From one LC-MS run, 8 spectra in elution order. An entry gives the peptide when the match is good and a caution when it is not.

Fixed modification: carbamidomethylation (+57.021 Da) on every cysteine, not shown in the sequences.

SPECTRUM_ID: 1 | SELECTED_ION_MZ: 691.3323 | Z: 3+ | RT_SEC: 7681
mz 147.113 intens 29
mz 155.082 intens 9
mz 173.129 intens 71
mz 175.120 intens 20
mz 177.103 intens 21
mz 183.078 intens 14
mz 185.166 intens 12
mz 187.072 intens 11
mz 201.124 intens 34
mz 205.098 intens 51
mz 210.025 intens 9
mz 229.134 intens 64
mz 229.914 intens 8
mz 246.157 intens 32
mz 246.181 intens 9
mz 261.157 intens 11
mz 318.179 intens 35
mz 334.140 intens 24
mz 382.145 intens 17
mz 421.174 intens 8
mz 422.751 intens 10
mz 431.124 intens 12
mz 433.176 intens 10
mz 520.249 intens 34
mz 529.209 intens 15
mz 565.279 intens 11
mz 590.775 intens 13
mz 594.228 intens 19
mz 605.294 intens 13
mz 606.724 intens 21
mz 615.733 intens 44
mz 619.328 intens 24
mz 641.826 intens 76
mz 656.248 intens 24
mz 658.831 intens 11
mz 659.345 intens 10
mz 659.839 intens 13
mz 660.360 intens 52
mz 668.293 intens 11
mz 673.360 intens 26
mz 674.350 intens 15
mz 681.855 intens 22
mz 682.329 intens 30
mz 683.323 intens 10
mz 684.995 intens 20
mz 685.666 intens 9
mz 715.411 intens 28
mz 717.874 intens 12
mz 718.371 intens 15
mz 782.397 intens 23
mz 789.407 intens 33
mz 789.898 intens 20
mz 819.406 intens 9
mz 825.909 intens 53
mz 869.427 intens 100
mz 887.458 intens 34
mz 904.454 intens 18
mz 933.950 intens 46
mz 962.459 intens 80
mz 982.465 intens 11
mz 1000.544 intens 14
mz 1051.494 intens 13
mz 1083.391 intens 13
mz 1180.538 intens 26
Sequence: no reliable match

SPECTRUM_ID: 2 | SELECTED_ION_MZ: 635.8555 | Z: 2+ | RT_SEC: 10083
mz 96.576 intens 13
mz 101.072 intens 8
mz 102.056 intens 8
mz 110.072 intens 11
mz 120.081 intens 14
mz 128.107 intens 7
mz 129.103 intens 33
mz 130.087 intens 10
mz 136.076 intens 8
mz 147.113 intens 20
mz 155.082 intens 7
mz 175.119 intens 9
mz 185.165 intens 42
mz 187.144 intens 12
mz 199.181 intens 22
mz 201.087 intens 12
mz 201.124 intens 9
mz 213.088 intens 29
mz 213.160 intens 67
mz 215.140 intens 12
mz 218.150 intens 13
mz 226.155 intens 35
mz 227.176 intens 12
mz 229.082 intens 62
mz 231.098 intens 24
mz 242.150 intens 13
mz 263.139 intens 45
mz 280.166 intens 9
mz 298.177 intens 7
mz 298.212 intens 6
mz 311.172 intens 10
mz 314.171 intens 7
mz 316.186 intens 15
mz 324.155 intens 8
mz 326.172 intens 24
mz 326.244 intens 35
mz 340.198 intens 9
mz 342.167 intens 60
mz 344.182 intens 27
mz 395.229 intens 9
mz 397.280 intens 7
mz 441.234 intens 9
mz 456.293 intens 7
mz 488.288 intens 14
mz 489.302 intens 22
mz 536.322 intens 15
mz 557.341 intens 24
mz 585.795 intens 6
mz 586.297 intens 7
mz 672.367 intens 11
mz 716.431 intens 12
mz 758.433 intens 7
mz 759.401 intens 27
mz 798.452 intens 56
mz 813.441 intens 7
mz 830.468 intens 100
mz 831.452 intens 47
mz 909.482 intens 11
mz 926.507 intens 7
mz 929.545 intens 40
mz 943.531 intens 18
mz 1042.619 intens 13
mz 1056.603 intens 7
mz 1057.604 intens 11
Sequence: [Acetyl]-ADLVNNLGTIAK
Confidence in the match: 0.80
Competing matches: none close
Fragment annotation: y1 = 147.113; y2 = 218.150; y5 = 489.302; y7 = 716.431; y8 = 830.468; y9 = 929.545; y10 = 1042.619; b2 = 229.082; b3 = 342.167; b4 = 441.234; y1-H2O = 129.103; y1-NH3 = 130.087; y2-NH3 = 201.124; y8-NH3 = 813.441; b3-H2O = 324.155; a2 = 201.087; a3 = 314.171

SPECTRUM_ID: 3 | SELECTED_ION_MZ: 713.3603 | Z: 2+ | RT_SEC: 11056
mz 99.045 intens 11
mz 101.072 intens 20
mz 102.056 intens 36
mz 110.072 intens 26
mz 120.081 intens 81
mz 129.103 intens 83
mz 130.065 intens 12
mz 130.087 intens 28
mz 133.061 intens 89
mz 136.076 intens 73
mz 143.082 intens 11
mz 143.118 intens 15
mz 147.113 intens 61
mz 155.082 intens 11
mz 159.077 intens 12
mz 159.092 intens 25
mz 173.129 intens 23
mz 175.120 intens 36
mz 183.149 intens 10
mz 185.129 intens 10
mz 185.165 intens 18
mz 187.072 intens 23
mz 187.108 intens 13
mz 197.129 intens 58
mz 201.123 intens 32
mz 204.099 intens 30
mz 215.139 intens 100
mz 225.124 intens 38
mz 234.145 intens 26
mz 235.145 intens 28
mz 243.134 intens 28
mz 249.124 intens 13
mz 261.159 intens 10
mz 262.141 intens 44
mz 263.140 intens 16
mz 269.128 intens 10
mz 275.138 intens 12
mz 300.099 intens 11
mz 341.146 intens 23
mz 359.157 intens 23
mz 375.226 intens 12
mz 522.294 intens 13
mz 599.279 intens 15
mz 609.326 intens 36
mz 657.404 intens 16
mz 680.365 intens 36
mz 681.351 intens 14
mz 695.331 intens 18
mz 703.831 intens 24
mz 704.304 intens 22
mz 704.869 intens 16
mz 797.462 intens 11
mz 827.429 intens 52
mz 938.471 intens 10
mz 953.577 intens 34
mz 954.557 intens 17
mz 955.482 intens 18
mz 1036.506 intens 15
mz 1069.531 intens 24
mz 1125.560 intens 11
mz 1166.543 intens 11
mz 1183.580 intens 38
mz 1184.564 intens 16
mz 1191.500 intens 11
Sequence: [Acetyl]-SLNNQFASFIDK
Confidence in the match: 0.85
Competing matches: none close
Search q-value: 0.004; Residues whose order the peaks leave open: S1-L2
Fragment annotation: y1 = 147.113; y2 = 262.141; y3 = 375.226; y4 = 522.294; y5 = 609.326; y6 = 680.365; y7 = 827.429; y8 = 955.482; y9 = 1069.531; y10 = 1183.580; b2 = 243.134; b5 = 599.279; y1-H2O = 129.103; y1-NH3 = 130.087; y8-NH3 = 938.471; y10-NH3 = 1166.543; b2-H2O = 225.124; a1 = 102.056; a2 = 215.139; immonium Q = 101.072; immonium F = 120.081

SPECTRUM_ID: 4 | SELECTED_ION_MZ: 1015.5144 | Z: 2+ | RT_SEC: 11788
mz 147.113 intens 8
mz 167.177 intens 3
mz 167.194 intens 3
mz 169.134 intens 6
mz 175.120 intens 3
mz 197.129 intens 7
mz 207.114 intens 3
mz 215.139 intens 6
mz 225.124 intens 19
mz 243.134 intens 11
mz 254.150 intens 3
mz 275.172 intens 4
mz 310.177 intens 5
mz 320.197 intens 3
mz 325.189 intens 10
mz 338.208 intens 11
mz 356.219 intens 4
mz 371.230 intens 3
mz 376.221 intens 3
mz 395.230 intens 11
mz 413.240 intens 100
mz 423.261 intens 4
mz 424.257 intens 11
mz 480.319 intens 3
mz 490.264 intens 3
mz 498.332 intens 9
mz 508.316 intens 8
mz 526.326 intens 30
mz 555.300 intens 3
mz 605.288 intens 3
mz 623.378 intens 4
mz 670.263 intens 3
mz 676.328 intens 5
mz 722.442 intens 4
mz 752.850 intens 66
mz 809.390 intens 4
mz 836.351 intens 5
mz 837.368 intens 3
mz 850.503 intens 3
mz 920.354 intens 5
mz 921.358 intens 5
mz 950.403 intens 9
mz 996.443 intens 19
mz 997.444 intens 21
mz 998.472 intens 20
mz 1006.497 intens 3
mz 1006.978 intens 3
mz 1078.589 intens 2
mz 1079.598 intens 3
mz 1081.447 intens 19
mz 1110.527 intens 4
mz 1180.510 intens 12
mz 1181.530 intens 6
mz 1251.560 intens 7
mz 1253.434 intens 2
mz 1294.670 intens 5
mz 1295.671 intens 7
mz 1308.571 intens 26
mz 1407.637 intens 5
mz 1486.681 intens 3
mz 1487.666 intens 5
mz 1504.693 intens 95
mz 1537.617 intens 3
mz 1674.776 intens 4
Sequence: [Acetyl]-ISLGLPVGAVMNCADNTGAK
Confidence in the match: 0.80
Competing matches: none close
Fragment annotation: y1 = 147.113; y3 = 275.172; y4 = 376.221; y5 = 490.264; y6 = 605.288; y7 = 676.328; y8 = 836.351; y9 = 950.403; y10 = 1081.447; y11 = 1180.510; y12 = 1251.560; y13 = 1308.571; y14 = 1407.637; y15 = 1504.693; y15²⁺ = 752.850; y16²⁺ = 809.390; b2 = 243.134; b3 = 356.219; b4 = 413.240; b5 = 526.326; b6 = 623.378; b7 = 722.442; b9 = 850.503; y15-H2O = 1486.681; y15-NH3 = 1487.666; b2-H2O = 225.124; b3-H2O = 338.208; b4-H2O = 395.230; b5-H2O = 508.316; a2 = 215.139; a5 = 498.332; precursor-H2O²⁺ = 1006.497; PV-CO internal = 169.134; PV internal = 197.129; PVG internal = 254.150; PVGA internal = 325.189; SLGL internal = 371.230; PVGAV internal = 424.257; PVGAVM internal = 555.300

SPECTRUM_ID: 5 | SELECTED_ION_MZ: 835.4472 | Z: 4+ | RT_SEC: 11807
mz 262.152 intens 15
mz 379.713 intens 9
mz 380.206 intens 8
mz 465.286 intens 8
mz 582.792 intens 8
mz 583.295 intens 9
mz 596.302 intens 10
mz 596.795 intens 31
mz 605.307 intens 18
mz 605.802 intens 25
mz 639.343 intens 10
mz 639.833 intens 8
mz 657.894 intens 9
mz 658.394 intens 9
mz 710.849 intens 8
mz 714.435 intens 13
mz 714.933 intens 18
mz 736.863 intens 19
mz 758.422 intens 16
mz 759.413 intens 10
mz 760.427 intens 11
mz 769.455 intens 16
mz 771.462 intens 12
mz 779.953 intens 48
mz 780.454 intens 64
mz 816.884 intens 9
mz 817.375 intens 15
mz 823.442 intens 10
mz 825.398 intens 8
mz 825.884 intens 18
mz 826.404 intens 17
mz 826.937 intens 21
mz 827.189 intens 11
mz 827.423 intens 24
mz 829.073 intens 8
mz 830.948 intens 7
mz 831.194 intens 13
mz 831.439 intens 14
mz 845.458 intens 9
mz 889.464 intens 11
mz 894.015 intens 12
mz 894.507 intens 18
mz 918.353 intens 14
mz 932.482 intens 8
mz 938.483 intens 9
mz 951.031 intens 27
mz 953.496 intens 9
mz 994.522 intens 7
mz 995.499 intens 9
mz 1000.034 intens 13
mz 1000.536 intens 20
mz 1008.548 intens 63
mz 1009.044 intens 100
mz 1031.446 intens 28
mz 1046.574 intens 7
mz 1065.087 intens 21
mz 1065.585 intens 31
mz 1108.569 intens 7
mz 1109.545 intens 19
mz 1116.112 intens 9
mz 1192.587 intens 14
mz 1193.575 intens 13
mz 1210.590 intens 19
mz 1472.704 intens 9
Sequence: unidentified

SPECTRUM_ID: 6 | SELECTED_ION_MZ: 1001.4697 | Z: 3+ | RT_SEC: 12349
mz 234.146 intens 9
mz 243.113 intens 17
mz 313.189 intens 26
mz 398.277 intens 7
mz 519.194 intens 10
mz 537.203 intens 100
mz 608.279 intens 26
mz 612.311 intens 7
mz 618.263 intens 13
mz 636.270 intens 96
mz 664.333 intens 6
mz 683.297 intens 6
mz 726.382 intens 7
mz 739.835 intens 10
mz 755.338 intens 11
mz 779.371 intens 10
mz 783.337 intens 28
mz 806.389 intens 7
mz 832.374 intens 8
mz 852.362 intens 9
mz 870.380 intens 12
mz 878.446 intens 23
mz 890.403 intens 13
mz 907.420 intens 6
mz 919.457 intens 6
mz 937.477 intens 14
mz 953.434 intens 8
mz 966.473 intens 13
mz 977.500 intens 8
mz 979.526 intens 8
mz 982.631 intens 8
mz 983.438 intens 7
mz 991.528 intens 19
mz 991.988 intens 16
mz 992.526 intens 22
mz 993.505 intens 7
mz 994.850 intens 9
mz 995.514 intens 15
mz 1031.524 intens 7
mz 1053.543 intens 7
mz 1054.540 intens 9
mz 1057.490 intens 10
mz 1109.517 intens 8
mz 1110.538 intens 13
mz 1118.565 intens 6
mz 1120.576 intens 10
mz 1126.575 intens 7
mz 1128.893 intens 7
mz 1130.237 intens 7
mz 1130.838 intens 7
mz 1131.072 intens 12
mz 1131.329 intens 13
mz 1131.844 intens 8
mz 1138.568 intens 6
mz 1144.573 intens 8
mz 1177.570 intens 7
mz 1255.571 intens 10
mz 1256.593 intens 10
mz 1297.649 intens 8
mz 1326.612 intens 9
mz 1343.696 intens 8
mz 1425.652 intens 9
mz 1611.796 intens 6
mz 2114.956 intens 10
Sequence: NM[Oxidation]ITGTSQADCAVLVVACGTGEFEAGISK
Confidence in the match: 0.60
Competing matches: none close
Fragment annotation: y2 = 234.146; y9 = 937.477; y12 = 1255.571; y13 = 1326.612; y14 = 1425.652; y9-H2O = 919.457

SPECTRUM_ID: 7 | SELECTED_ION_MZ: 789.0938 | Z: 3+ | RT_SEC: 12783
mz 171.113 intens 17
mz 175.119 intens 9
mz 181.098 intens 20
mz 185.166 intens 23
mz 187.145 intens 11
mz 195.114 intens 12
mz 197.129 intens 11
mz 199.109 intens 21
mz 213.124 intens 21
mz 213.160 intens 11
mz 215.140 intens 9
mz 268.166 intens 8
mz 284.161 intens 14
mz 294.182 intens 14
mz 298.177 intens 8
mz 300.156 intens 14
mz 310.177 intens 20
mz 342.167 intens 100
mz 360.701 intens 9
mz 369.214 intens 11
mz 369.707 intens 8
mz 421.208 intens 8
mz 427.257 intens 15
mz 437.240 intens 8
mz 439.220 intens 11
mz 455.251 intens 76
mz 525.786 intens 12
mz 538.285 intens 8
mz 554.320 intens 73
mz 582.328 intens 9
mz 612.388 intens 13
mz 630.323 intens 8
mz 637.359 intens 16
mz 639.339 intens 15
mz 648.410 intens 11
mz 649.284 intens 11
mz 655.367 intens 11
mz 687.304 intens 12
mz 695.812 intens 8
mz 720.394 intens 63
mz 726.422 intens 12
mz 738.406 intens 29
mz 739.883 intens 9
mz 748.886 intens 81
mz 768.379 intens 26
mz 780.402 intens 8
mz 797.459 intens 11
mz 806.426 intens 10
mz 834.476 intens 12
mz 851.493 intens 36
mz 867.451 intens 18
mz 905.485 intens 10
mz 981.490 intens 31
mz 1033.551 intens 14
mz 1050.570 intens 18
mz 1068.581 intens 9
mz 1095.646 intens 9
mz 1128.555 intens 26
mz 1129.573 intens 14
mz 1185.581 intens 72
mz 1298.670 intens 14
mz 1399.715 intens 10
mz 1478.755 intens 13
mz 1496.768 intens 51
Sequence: [Acetyl]-LGEIVTTIPTIGFNVETVEYK
Confidence in the match: 0.85
Competing matches: none close
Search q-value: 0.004; Residues whose order the peaks leave open: L1-G2, T7-I8, Y20-K21
Fragment annotation: y2 = 310.177; y3 = 439.220; y4 = 538.285; y5 = 639.339; y6 = 768.379; y7 = 867.451; y8 = 981.490; y9 = 1128.555; y10 = 1185.581; y11 = 1298.670; y12 = 1399.715; y13 = 1496.768; y13²⁺ = 748.886; b2 = 213.124; b3 = 342.167; b4 = 455.251; b5 = 554.320; b6 = 655.367; y3-H2O = 421.208; y13-H2O = 1478.755; y13-H2O²⁺ = 739.883; b2-H2O = 195.114; b4-H2O = 437.240; b6-H2O = 637.359; b7-H2O = 738.406; b8-H2O = 851.493; a4 = 427.257; IG internal = 171.113; PT-H2O internal = 181.098; IV-CO internal = 185.166; TI-CO internal = 187.145; TI-H2O internal = 197.129; PT internal = 199.109; IV internal = 213.160; TI internal = 215.140; GEI internal = 300.156; PTIG internal = 369.214; PTIGFN internal = 630.323

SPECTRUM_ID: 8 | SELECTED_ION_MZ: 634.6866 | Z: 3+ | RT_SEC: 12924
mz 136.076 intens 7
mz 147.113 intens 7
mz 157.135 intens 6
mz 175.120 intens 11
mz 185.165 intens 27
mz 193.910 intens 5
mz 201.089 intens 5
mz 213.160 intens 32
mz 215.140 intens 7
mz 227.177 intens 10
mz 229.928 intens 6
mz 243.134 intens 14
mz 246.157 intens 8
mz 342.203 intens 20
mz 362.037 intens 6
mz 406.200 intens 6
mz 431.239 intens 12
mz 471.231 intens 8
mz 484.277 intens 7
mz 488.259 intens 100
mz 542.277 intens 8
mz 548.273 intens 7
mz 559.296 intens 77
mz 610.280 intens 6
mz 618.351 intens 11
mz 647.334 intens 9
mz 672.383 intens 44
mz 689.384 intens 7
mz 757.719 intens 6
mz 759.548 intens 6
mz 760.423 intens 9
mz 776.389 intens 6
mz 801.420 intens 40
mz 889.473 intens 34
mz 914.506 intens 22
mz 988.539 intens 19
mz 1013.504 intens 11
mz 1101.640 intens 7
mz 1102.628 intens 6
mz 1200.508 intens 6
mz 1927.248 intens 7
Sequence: VLEYLAAEVLELAGNAAR
Confidence in the match: 0.99
Competing matches: none close
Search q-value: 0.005; Residues whose order the peaks leave open: V1-L2, Y4-L5, N15-A16
Fragment annotation: y1 = 175.120; y2 = 246.157; y4 = 431.239; y5 = 488.259; y6 = 559.296; y7 = 672.383; y8 = 801.420; y9 = 914.506; b2 = 213.160; b3 = 342.203; b5 = 618.351; b6 = 689.384; b7 = 760.423; b8 = 889.473; b9 = 988.539; b10 = 1101.640; y5-NH3 = 471.231; y6-NH3 = 542.277; a2 = 185.165; AE internal = 201.089; LE-CO internal = 215.140; LE internal = 243.134; LEY internal = 406.200; immonium Y = 136.076

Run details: The sample under study is from Caenorhabditis elegans. Proteotranscriptomics study combining RNA sequencing with mass spectrometry proteomics and machine learning quality control to improve gene annotations across many nematode species. Protein extracts from each species were separated by SDS-PAGE and each lane was cut into eight gel slices, which were measured separately. Sample details: fraction: gel slice 7. The digesting enzyme was trypsin. For these measurements the instrument was Q Exactive and fragmentation was done by HCD.